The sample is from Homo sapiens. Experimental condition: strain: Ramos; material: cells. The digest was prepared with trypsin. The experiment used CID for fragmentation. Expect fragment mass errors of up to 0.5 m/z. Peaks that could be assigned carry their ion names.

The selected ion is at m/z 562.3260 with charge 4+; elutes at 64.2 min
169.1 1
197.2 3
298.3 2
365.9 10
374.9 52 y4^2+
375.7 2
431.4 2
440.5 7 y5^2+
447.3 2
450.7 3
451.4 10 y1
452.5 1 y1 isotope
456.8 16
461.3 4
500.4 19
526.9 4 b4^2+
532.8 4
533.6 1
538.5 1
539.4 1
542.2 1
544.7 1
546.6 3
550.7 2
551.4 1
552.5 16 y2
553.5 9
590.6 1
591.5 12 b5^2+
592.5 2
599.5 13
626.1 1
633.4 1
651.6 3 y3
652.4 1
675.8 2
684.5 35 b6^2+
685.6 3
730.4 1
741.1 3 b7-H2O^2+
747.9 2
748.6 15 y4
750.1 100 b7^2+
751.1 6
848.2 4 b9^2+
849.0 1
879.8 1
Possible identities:
1. [+304.2071]-AEDK[+304.2071]EWMPVTK[+304.2071]	99%
PTMs: a TMTpro tag on the N-terminus, a TMTpro tag on K4 and a TMTpro tag on K11
Theoretical neutral mass: 2245.2598 Da
Precursor error: +6.7 ppm
Explained intensity: 68%
Protein match: Small ribosomal subunit protein uS5 (RPS2, P15880)
Position in protein: 55-65
Precursor neutral mass: 2245.275 Da
Residues whose order the peaks leave open: A1-K4